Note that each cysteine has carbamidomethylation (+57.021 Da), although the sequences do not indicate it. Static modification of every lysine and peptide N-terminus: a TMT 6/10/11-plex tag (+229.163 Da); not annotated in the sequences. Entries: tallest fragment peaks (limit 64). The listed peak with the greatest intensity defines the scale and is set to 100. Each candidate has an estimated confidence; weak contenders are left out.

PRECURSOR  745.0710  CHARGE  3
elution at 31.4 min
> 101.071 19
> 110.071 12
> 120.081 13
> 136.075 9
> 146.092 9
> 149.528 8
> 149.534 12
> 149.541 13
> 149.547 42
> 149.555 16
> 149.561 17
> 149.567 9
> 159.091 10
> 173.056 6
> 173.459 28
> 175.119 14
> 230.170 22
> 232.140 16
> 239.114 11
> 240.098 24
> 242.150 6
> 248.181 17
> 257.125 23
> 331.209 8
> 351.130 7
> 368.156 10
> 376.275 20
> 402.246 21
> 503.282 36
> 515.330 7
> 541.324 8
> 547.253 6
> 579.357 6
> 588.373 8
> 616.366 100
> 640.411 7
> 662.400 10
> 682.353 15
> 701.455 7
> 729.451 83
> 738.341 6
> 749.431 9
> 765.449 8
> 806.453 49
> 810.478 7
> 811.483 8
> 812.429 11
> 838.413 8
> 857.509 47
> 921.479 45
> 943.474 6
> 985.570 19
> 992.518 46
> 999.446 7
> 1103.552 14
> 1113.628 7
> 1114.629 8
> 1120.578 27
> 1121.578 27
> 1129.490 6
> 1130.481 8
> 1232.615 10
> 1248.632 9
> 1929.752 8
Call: SWIIQQQQADGSFLAVGR, probability 99%
Calculated mass: 2232.1854 Da
Explained intensity: 64%
Backbone bonds with an ion: 16 of 17
From protein: C3 and PZP-like alpha-2-macroglobulin domain-containing protein 8 (CPAMD8, Q8IZJ3)
Protein positions: 1238-1255
Neutral mass: 2232.191 Da
Fragment assignments:
y1 +R 175.119
y2 +G 232.140
y3 +V 331.209
y4 +A 402.246
y5 +L 515.330
y6 +F 662.400
y7 +S 749.431
y8 +G 806.453
y9 +D 921.479
y10 +A 992.518
y11 +Q 1120.578
y12 +Q 1248.632
b2 +SW 503.282
b3 +I 616.366
b4 +I 729.451
b5 +Q 857.509
b6 +Q 985.570
b7 +Q 1113.628
y11-NH3 1103.552
a3 588.373
a4 701.455
int. DG 173.056
int. IQ 242.150
int. QQ 257.125
imm. Q 101.071
imm. F 120.081
imm. W 159.091
cleaved tag 230.170
b7 isotope 1114.629
y11 isotope 1121.578

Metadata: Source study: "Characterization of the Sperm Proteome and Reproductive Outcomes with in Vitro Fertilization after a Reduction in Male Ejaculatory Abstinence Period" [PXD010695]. Sample source (organism): Homo sapiens. The sample: material: sperm from semen; clinical group: normal. Proteolysis: trypsin. Setup: Orbitrap Fusion, HCD.